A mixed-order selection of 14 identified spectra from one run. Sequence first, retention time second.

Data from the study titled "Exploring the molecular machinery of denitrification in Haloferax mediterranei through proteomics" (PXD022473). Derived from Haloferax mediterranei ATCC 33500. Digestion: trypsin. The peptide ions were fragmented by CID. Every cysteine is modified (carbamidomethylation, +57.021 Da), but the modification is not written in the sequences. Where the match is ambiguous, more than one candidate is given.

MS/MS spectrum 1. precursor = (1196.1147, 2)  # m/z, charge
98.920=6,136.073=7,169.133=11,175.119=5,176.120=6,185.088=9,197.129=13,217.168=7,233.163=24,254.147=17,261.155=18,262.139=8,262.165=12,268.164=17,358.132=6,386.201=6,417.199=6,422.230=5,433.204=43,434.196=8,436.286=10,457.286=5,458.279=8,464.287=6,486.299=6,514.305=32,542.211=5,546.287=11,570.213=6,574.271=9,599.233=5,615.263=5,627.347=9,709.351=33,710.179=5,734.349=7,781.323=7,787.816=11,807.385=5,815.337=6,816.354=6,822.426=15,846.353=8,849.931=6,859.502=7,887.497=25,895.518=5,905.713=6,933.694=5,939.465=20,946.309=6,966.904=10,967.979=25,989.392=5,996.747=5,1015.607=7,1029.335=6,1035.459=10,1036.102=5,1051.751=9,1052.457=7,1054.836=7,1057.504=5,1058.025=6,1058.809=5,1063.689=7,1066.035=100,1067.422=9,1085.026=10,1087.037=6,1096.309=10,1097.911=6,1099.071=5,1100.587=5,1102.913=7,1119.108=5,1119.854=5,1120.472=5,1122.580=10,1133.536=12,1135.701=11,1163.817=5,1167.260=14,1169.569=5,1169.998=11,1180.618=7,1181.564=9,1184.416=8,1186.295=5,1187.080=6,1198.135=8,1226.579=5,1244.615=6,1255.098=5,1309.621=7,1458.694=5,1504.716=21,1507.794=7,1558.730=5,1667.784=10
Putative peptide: FLPVGPIYPDNDQLIYIGNDK [confident, 99%]
Fragment matches: 136.073 Y immonium, 169.133 PV-CO internal, 197.129 PV internal, 233.163 a2, 254.147 PVG internal, 261.155 b2, 262.139 y2, 268.164 GPI internal, 358.132 NDQ internal, 433.204 y4, 457.286 b4, 464.287 PVGPI internal, 514.305 b5, 546.287 y5, 570.213 PDNDQ internal, 627.347 PVGPIY internal, 709.351 y6, 822.426 y7, 859.502 a8, 887.497 b8, 939.465 y16²⁺, 967.979 y17²⁺, 1066.035 y19²⁺, 1122.580 y20²⁺, 1504.716 y13, 1667.784 y14
Retention time: 97.5 min

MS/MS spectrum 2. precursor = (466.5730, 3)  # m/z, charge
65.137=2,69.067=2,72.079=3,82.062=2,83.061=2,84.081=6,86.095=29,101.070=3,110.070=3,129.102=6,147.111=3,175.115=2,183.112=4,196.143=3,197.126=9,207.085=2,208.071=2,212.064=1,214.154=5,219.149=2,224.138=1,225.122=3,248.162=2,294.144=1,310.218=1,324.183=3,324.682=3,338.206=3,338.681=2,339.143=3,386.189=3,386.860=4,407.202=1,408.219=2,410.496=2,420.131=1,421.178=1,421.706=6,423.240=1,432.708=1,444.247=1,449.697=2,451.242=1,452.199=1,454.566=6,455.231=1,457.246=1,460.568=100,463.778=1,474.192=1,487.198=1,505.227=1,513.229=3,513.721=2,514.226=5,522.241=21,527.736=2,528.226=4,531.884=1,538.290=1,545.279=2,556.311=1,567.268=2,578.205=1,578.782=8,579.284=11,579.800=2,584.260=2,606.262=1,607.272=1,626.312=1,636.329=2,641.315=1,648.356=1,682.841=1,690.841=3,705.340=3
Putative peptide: QLINSHVEDNTK [confident, 99%]
Fragment matches: 72.079 V immonium, 84.081 K-NH3 immonium, 86.095 L/I immonium, 101.070 a1, 110.070 H immonium, 129.102 y1-H2O, 147.111 y1, 214.154 a2, 224.138 b2-H2O, 225.122 b2-NH3, 248.162 y2, 338.206 b3-NH3, 339.143 NSH internal, 386.189 y10³⁺, 421.706 y7²⁺, 460.568 precursor-H2O³⁺, 513.229 y9-H2O²⁺, 513.721 y9-NH3²⁺, 522.241 y9²⁺, 538.290 b5-H2O, 556.311 b5, 567.268 b10-NH3²⁺, 578.782 y10²⁺, 579.284 y10²⁺+i, 606.262 y5, 626.312 b11²⁺, 705.340 y6
Retention time: 25.8 min

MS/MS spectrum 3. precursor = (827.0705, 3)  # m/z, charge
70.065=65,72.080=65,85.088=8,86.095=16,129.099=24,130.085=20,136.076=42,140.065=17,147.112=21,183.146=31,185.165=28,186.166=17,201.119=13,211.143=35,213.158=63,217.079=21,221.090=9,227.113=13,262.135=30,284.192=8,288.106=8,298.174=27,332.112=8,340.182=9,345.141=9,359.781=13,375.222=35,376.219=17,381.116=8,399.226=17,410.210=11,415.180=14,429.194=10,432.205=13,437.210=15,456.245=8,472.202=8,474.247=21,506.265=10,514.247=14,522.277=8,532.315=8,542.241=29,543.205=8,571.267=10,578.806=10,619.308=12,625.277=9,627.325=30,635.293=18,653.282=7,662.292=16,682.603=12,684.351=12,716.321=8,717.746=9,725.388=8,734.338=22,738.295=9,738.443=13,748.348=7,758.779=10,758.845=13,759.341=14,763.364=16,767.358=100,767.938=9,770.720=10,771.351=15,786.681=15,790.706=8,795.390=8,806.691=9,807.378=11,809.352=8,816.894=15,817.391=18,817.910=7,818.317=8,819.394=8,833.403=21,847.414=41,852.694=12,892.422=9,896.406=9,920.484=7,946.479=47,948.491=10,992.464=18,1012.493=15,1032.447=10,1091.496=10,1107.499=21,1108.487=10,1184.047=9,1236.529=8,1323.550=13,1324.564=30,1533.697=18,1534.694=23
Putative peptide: IVADEVGYVPLSEDTQQEMLDK [confident, 99%]
Fragment matches: 70.065 P immonium, 72.080 V immonium, 86.095 L/I immonium, 130.085 y1-NH3, 136.076 Y immonium, 147.112 y1, 183.146 PL-CO internal, 185.165 a2, 211.143 PL internal, 213.158 b2, 217.079 SE internal, 221.090 GY internal, 262.135 y2, 284.192 b3, 298.174 PLS internal, 345.141 DTQ internal, 375.222 y3, 399.226 b4, 415.180 VADE internal, 437.210 y7-H2O²⁺, 506.265 y4, 542.241 PLSED internal, 627.325 b6, 635.293 y5, 653.282 y11-H2O²⁺, 662.292 y11²⁺, 684.351 b7, 758.845 y13-NH3²⁺, 759.341 y13-NH3²⁺+i, 763.364 y6, 767.358 y13²⁺, 816.894 y14²⁺, 817.391 y14²⁺+i, 847.414 b8, 946.479 b9, 992.464 y8, 1107.499 y9, 1236.529 y10, 1323.550 y11, 1533.697 y13, 1534.694 y13+i
Retention time: 76.8 min

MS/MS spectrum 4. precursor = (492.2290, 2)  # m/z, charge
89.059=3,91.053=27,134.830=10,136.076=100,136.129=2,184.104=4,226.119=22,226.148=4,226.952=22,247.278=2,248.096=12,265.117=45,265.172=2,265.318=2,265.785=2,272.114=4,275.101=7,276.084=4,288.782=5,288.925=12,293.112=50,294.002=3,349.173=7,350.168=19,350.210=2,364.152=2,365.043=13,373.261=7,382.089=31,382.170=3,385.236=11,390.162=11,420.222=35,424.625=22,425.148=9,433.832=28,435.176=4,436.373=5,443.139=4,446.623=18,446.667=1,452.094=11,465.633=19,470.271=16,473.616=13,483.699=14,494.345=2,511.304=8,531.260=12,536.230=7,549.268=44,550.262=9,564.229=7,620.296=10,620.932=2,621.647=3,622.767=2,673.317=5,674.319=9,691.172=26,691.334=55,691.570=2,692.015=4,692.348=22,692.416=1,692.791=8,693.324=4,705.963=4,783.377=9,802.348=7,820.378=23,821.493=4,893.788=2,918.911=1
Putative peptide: YEAAEASSR [probable, 90%]
Fragment matches: 136.076 Y immonium, 265.117 a2, 275.101 b2-H2O, 293.112 b2, 364.152 b3, 420.222 y4, 531.260 y5-H2O, 549.268 y5, 564.229 b5, 620.296 y6, 673.317 y7-H2O, 674.319 y7-NH3, 691.334 y7, 820.378 y8
Retention time: 8.6 min

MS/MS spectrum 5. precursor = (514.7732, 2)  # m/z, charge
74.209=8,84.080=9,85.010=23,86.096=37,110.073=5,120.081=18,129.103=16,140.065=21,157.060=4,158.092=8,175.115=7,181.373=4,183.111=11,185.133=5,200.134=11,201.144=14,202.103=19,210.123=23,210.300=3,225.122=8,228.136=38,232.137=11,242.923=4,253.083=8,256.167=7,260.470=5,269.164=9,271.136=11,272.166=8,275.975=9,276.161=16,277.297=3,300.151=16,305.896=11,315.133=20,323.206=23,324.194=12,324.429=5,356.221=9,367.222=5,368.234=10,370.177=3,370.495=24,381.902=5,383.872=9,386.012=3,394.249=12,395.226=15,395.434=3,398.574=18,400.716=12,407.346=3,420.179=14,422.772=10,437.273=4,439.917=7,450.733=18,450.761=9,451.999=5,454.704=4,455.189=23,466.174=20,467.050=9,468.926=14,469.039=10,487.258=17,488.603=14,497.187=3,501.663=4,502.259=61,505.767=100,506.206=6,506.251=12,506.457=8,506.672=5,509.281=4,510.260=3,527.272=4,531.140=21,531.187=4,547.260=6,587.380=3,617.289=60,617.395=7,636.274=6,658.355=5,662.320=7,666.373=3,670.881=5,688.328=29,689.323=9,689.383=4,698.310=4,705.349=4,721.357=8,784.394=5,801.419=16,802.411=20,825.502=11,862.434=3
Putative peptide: QVLADPETR [confident, 99%]
Fragment matches: 86.096 L/I immonium, 158.092 y1-NH3, 210.123 b2-H2O, 228.136 b2, 276.161 y2, 323.206 b3-H2O, 324.194 b3-NH3, 394.249 b4-H2O, 395.226 b4-NH3, 502.259 y4, 505.767 precursor-H2O²⁺, 506.251 precursor-NH3²⁺, 509.281 b5-H2O, 510.260 b5-NH3, 617.289 y5, 688.328 y6, 784.394 y7-NH3, 801.419 y7
Retention time: 26.8 min

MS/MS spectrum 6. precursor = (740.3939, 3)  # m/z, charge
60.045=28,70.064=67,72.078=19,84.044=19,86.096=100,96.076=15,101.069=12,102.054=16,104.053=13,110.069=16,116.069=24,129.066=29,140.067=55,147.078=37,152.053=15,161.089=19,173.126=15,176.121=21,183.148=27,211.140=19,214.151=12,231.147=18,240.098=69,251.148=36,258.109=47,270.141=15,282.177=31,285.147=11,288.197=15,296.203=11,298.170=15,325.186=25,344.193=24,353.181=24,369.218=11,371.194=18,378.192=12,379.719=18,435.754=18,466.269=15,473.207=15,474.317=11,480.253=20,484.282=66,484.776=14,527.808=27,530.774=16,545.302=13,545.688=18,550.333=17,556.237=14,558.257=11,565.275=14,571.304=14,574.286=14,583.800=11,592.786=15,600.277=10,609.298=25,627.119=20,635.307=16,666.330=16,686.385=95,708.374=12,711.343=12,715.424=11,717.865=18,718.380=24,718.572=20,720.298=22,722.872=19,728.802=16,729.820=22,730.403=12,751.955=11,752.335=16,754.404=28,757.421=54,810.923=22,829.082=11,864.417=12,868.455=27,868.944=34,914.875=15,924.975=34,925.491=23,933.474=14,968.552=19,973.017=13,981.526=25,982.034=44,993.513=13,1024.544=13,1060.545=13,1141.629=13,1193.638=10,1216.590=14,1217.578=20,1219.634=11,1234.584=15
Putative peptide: EQILDIHTQSSPLAPDVSLR [confident, 99%]
Fragment matches: 60.045 S immonium, 70.064 P immonium, 84.044 E-H2O immonium, 86.096 L/I immonium, 102.054 a1, 110.069 H immonium, 240.098 b2-H2O, 258.109 b2, 353.181 b3-H2O, 371.194 b3, 435.754 y8²⁺, 466.269 b4-H2O, 484.282 b4, 527.808 y10²⁺, 530.774 b9-H2O²⁺, 571.304 y11²⁺, 574.286 b10-H2O²⁺, 666.330 b12-H2O²⁺, 686.385 y6, 722.872 b13-H2O²⁺, 754.404 y14²⁺, 757.421 y7, 810.923 y15²⁺, 864.417 b16-H2O²⁺, 868.455 y16²⁺, 933.474 b8-NH3, 973.017 y18-NH3²⁺, 981.526 y18²⁺, 982.034 y18²⁺+i, 1060.545 b9-H2O, 1141.629 y11, 1234.584 b11-H2O
Retention time: 76.9 min

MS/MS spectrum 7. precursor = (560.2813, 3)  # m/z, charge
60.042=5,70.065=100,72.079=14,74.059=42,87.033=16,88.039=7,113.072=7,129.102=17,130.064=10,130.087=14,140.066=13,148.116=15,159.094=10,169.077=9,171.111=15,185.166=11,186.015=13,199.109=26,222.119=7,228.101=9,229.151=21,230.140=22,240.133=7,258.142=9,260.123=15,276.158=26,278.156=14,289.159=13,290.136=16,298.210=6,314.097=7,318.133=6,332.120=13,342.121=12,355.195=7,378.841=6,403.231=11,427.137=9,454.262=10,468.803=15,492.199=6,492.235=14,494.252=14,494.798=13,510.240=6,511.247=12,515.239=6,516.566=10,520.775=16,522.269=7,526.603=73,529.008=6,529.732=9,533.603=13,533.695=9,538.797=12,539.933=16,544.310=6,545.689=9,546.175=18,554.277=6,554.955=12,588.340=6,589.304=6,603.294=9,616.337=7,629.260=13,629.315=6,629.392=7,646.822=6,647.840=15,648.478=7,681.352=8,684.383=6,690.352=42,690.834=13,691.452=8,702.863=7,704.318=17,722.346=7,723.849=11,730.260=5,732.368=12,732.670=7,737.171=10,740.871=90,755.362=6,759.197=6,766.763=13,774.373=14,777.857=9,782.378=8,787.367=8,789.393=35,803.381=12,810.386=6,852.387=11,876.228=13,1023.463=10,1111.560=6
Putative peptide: TPTSIRPFWTSEEK [probable, 90%]
Fragment matches: 70.065 P immonium, 74.059 y1²⁺, 129.102 y1-H2O, 130.087 y1-NH3, 159.094 W immonium, 171.111 a2, 199.109 b2, 258.142 y2-H2O, 276.158 y2, 492.235 y4, 494.252 y12³⁺, 526.603 y13³⁺, 554.277 precursor-H2O³⁺, 629.315 b11-NH3²⁺, 681.352 y11-H2O²⁺, 690.352 y11²⁺, 732.368 y12-NH3²⁺, 740.871 y12²⁺, 789.393 y13²⁺, 1023.463 y8
Retention time: 61.1 min

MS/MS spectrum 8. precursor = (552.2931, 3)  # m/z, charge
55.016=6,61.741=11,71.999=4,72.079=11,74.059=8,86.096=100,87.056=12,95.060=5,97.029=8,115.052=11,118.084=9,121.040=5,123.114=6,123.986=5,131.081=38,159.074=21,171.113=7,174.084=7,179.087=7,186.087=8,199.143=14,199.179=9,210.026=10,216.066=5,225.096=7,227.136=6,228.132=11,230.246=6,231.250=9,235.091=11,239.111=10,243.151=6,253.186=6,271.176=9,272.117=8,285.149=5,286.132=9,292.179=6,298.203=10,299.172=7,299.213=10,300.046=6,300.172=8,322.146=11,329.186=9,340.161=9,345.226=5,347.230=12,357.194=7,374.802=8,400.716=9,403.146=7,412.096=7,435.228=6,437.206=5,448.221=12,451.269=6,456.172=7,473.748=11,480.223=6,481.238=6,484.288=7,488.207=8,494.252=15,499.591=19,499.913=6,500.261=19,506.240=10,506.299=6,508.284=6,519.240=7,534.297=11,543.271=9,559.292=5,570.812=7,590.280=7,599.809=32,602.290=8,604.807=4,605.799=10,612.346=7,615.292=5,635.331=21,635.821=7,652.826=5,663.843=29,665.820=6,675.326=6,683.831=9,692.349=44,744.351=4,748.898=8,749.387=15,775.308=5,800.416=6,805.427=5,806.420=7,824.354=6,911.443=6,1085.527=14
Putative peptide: SALGGAIGNNSTGAHSLK [probable, 90%]
Fragment matches: 74.059 y1²⁺, 86.096 L/I immonium, 87.056 N immonium, 131.081 a2, 159.074 b2, 186.087 GGA internal, 228.132 LGG internal, 299.172 ALGG internal, 329.186 b4, 347.230 y3, 357.194 y7²⁺, 400.716 y8²⁺, 484.288 y4, 506.240 y10-NH3²⁺, 543.271 y11²⁺, 599.809 y12²⁺, 612.346 y6, 635.331 y13²⁺, 663.843 y14²⁺, 683.831 y15-NH3²⁺, 692.349 y15²⁺, 748.898 y16²⁺, 800.416 y8, 1085.527 y11
Retention time: 37.5 min

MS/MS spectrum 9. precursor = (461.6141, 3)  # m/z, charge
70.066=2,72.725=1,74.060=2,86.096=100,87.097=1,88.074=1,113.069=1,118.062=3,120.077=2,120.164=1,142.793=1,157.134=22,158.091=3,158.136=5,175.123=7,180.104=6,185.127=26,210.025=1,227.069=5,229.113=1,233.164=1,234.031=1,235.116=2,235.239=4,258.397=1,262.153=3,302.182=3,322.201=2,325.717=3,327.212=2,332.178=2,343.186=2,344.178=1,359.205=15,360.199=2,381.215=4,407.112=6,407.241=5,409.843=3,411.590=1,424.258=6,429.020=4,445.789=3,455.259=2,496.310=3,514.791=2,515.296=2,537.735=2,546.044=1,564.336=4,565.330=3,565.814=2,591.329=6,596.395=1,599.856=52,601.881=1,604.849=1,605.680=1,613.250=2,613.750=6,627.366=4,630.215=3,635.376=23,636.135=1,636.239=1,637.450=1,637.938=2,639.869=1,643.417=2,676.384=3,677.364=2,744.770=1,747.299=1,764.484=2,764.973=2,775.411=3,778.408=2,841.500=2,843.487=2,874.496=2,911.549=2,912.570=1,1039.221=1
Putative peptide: LAAVRPVGFLPSR [confident, 99%]
Fragment matches: 70.066 P immonium, 86.096 L/I immonium, 157.134 a2, 158.091 y1-NH3, 158.136 a2+i, 180.104 y3²⁺, 185.127 b2, 262.153 y2, 327.212 AVR internal, 359.205 y3, 455.259 y4-NH3, 564.336 y10²⁺, 599.856 y11²⁺, 635.376 y12²⁺, 676.384 y6, 764.484 b8, 911.549 b9
Retention time: 63.0 min

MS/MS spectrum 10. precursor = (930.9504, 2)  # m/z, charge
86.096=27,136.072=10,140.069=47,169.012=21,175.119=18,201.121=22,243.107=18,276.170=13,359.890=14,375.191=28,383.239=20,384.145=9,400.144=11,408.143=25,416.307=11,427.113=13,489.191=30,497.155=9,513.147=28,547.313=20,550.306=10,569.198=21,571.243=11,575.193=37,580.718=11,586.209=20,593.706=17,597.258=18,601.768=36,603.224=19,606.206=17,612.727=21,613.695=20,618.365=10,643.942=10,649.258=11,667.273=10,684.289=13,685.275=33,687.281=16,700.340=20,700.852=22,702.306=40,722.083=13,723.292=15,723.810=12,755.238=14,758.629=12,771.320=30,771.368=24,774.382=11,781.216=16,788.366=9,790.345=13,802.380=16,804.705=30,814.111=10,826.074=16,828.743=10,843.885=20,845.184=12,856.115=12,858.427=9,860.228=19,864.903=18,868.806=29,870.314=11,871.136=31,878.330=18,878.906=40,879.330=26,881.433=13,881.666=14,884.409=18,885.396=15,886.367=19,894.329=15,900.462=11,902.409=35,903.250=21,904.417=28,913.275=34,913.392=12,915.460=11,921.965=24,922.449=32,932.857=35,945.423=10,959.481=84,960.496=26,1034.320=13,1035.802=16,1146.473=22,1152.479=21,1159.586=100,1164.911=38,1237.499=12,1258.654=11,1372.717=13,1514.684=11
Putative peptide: SDGGTANVSLPEDASLATR [confident, 99%]
Fragment matches: 86.096 L/I immonium, 175.119 y1, 276.170 y2, 400.144 b5-H2O, 489.191 b6, 547.313 y5, 586.209 b7-NH3, 618.365 y6, 684.289 b8-H2O, 685.275 b8-NH3, 702.306 b8, 771.320 b9-H2O, 878.906 y18-NH3²⁺, 884.409 b10-H2O, 885.396 b10-NH3, 902.409 b10, 922.449 precursor-NH3²⁺, 959.481 y9, 1159.586 y11, 1258.654 y12, 1372.717 y13, 1514.684 b16
Retention time: 56.0 min

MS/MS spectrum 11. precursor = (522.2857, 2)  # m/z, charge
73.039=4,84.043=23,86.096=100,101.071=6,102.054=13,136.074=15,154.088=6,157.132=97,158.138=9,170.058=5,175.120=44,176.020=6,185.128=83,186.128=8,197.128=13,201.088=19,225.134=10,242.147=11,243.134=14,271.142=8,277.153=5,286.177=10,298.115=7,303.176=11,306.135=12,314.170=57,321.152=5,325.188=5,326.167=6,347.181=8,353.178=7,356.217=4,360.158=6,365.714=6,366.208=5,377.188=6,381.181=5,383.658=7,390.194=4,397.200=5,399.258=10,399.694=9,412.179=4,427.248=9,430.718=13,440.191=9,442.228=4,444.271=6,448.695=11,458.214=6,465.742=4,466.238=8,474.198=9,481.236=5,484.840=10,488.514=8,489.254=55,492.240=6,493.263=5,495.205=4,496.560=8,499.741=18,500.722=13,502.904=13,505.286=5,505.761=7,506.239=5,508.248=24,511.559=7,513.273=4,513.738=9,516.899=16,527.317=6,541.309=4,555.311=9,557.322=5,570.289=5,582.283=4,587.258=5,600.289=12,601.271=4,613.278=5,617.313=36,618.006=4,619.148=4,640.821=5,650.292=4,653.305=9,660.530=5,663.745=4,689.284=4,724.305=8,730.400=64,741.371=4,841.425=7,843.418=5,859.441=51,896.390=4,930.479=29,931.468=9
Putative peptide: LAELQWQR [confident, 99%]
Fragment matches: 84.043 E-H2O immonium, 86.096 L/I immonium, 101.071 Q immonium, 102.054 E immonium, 157.132 a2, 175.120 y1, 185.128 b2, 201.088 AE internal, 242.147 LQ internal, 243.134 EL internal, 286.177 a3, 303.176 y2, 314.170 b3, 399.258 a4, 427.248 b4, 442.228 AELQ internal, 465.742 y7²⁺, 489.254 y3, 513.273 precursor-H2O²⁺, 527.317 a5, 555.311 b5, 600.289 y4-NH3, 617.313 y4, 730.400 y5, 841.425 y6-H2O, 859.441 y6, 930.479 y7
Retention time: 50.9 min

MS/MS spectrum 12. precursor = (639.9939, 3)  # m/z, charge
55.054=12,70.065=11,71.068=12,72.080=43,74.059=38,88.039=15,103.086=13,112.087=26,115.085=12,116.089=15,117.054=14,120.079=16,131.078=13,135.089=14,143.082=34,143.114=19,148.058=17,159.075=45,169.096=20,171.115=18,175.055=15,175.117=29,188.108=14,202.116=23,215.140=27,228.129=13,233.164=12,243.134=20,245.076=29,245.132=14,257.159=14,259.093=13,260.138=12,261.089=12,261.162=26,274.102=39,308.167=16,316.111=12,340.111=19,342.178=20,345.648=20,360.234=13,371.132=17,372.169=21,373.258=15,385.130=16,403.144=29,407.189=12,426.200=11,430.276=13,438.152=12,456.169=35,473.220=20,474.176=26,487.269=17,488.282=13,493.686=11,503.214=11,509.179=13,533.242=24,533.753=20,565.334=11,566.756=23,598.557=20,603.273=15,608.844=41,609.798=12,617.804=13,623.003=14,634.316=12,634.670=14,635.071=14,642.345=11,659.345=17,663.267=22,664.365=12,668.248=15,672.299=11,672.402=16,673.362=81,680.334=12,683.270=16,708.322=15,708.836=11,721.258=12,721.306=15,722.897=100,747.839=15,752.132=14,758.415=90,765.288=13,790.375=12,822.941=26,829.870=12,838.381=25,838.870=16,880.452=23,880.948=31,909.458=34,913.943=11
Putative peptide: TGDEAVESRPGFLADVVR [confident, 99%]
Fragment matches: 70.065 P immonium, 72.080 V immonium, 74.059 a1, 88.039 D immonium, 112.087 R-NH3 immonium, 120.079 F immonium, 159.075 b2, 175.117 y1, 245.076 DE internal, 257.159 y2-NH3, 274.102 b3, 316.111 DEA internal, 373.258 y3, 385.130 b4-H2O, 403.144 b4, 456.169 b5-H2O, 473.220 b9²⁺, 474.176 b5, 487.269 y9²⁺, 488.282 y4, 565.334 y10²⁺, 608.844 y11²⁺, 634.316 precursor-NH3³⁺, 664.365 y12-H2O²⁺, 672.402 y6, 673.362 y12²⁺, 680.334 b13²⁺, 722.897 y13²⁺, 758.415 y14²⁺, 822.941 y15²⁺, 880.452 y16²⁺, 880.948 y16²⁺+i
Retention time: 67.5 min

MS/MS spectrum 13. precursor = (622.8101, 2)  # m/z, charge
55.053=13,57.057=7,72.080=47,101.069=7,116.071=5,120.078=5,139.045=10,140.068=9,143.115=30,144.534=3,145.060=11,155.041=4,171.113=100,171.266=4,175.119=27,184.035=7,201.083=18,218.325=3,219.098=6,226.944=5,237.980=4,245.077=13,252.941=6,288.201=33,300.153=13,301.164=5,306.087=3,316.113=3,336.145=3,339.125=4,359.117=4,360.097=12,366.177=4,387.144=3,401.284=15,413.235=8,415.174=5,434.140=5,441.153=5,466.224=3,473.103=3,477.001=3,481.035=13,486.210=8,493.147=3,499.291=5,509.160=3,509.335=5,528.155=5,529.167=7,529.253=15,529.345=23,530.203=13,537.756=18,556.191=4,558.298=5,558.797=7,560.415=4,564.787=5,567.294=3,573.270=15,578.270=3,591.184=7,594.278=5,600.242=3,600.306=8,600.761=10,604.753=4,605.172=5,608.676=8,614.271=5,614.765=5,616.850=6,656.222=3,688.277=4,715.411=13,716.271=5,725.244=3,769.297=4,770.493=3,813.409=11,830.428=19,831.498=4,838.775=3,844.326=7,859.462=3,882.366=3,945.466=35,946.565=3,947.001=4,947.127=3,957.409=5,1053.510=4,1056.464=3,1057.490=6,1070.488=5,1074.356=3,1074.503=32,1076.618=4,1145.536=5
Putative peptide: VAEDDGEQILR [confident, 99%]
Fragment matches: 72.080 V immonium, 101.069 Q immonium, 143.115 a2, 171.113 b2, 175.119 y1, 245.077 ED internal, 288.201 y2, 300.153 b3, 316.113 AED internal, 401.284 y3, 415.174 b4, 529.253 y9-NH3²⁺, 529.345 y4, 530.203 b5, 537.756 y9²⁺, 573.270 y10²⁺, 688.277 a7, 715.411 y6, 716.271 b7, 813.409 y7-NH3, 830.428 y7, 844.326 b8, 945.466 y8, 957.409 b9, 1057.490 y9-NH3, 1070.488 b10, 1074.503 y9, 1145.536 y10
Retention time: 37.8 min

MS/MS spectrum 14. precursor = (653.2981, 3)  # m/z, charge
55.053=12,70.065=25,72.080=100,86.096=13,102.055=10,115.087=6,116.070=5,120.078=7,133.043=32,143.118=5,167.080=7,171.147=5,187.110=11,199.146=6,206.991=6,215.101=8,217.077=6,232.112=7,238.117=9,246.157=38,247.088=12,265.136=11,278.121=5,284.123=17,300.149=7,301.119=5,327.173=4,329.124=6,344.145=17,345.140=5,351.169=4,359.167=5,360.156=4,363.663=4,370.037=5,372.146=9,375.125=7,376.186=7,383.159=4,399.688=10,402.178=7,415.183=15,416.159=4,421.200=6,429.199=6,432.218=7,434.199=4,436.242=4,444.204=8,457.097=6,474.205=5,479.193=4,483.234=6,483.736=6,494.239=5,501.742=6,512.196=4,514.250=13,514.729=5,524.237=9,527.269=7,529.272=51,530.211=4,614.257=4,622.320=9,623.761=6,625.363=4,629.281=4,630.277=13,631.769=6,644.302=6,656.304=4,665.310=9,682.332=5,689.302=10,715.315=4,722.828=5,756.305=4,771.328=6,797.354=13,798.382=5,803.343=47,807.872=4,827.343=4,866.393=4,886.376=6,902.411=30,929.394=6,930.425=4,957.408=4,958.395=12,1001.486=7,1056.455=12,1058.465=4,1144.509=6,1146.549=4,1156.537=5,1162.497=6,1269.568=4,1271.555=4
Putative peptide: VDEGLDPACVVNCPADAR [confident, 99%]
Fragment matches: 70.065 P immonium, 72.080 V immonium, 86.096 L/I immonium, 102.055 E immonium, 133.043 C(cam) immonium, 171.147 VV-CO internal, 187.110 a2, 199.146 VV internal, 215.101 b2, 246.157 y2, 265.136 y5²⁺, 284.123 DPA internal, 344.145 b3, 383.159 b4-H2O, 402.178 y7²⁺, 415.183 DEGL internal, 432.218 y4, 514.250 b5, 529.272 y5, 629.281 b6, 656.304 y12-H2O²⁺, 665.310 y12²⁺, 689.302 y6, 722.828 y13²⁺, 797.354 b8, 803.343 y7, 807.872 y15²⁺, 902.411 y8, 957.408 b9, 1001.486 y9, 1056.455 b10, 1144.509 y10-NH3, 1269.568 b12
Retention time: 57.5 min